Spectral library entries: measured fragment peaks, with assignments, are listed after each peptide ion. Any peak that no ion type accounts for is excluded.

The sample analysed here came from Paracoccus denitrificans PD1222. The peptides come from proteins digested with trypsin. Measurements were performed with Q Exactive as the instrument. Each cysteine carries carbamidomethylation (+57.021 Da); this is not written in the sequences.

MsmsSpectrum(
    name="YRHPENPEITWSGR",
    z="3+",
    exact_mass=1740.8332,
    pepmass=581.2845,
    msms=[
    (136.076, 11, "immonium Y"),
    (158.093, 7, "y1-NH3"),
    (159.092, 12, "immonium W"),
    (175.120, 20, "y1"),
    (187.144, 24, "int(IT-CO)"),
    (199.108, 31, "int(PE-CO)"),
    (212.103, 9, "int(NP)"),
    (215.139, 15, "int(IT)"),
    (227.103, 57, "int(PE)"),
    (232.140, 7, "y2"),
    (302.150, 6, "y3-NH3"),
    (303.145, 19, "b2-NH3"),
    (319.173, 32, "y3"),
    (320.173, 32, "b2"),
    (340.188, 9, "int(PEI)"),
    (341.146, 25, "int(PEN)"),
    (342.168, 20, "b5^2"),
    (390.675, 16, "b6-NH3^2"),
    (399.189, 55, "b6^2"),
    (429.236, 7, "a3"),
    (440.205, 9, "b3-NH3"),
    (447.716, 21, "b7^2"),
    (457.231, 61, "b3"),
    (464.237, 8, "y8-H2O^2"),
    (473.244, 13, "y8^2"),
    (503.723, 10, "b8-NH3^2"),
    (505.252, 44, "y4"),
    (512.236, 31, "b8^2"),
    (606.300, 100, "y5"),
    (655.330, 7, "a5"),
    (683.326, 28, "b5"),
    (719.384, 86, "y6"),
    (769.375, 8, "a6"),
    (775.364, 7, "b13-H2O^2"),
    (780.344, 14, "b6-NH3"),
    (797.369, 72, "b6"),
    (830.419, 9, "y7-H2O"),
    (848.426, 25, "y7"),
    (945.478, 41, "y8"),
    (946.474, 42, "y8 M+1"),
    (1023.465, 20, "b8"),
    (1059.527, 11, "y9")
]
)
Confidence: confident, 99%

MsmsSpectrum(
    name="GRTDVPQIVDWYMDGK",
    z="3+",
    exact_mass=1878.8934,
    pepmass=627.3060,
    msms=[
    (130.087, 5, "y1-NH3"),
    (136.076, 15, "immonium Y"),
    (147.113, 7, "y1"),
    (159.092, 28, "immonium W"),
    (185.165, 18, "int(IV-CO)"),
    (187.108, 5, "y2-NH3"),
    (204.134, 31, "y2"),
    (213.160, 6, "int(IV)"),
    (215.103, 7, "int(DV)"),
    (226.119, 40, "int(PQ)"),
    (274.119, 9, "int(DW-CO)"),
    (302.115, 17, "int(DW)"),
    (313.667, 27, "b6^2"),
    (319.161, 27, "y3"),
    (339.202, 5, "int(PQI)"),
    (377.697, 21, "b7^2"),
    (401.183, 6, "int(VDW)"),
    (430.205, 51, "b4"),
    (432.195, 5, "y4-H2O"),
    (434.238, 10, "b8^2"),
    (450.200, 33, "y4"),
    (465.178, 13, "int(DWY)"),
    (501.278, 5, "a5"),
    (529.274, 95, "b5"),
    (613.267, 30, "y5"),
    (726.387, 13, "a7"),
    (754.386, 100, "b7"),
    (799.346, 31, "y6"),
    (839.477, 18, "a8"),
    (867.469, 30, "b8"),
    (914.373, 49, "y7"),
    (1013.442, 34, "y8"),
    (1081.570, 7, "b10"),
    (1126.534, 13, "y9")
]
)
Confidence: confident, 99%

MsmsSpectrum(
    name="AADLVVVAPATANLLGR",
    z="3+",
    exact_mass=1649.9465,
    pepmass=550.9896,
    msms=[
    (115.087, 31, "a2"),
    (141.103, 41, "int(AP-CO)"),
    (143.082, 36, "b2"),
    (143.119, 9, "int(VA-CO)"),
    (169.098, 48, "int(AP)"),
    (171.113, 18, "int(VA)"),
    (171.150, 31, "int(VV-CO)"),
    (175.119, 49, "y1"),
    (185.166, 9, "int(LV-CO)"),
    (199.145, 54, "int(VV)"),
    (201.124, 32, "int(DL-CO)"),
    (213.160, 10, "int(LV)"),
    (229.118, 52, "int(DL)"),
    (232.140, 33, "y2"),
    (258.109, 94, "b3"),
    (298.213, 10, "int(VVV)"),
    (300.156, 26, "int(ADL)"),
    (328.188, 32, "int(DLV)"),
    (343.198, 35, "a4"),
    (345.225, 32, "y3"),
    (371.193, 38, "b4"),
    (442.266, 21, "a5"),
    (447.762, 23, "y9-H2O^2"),
    (456.767, 38, "y9^2"),
    (458.309, 20, "y4"),
    (470.259, 27, "b5"),
    (569.331, 29, "b6"),
    (572.352, 46, "y5"),
    (643.394, 34, "y6"),
    (744.436, 52, "y7"),
    (815.474, 38, "y8"),
    (894.512, 11, "y9-H2O"),
    (912.526, 100, "y9"),
    (1082.640, 9, "y11")
]
)
Confidence: confident, 99%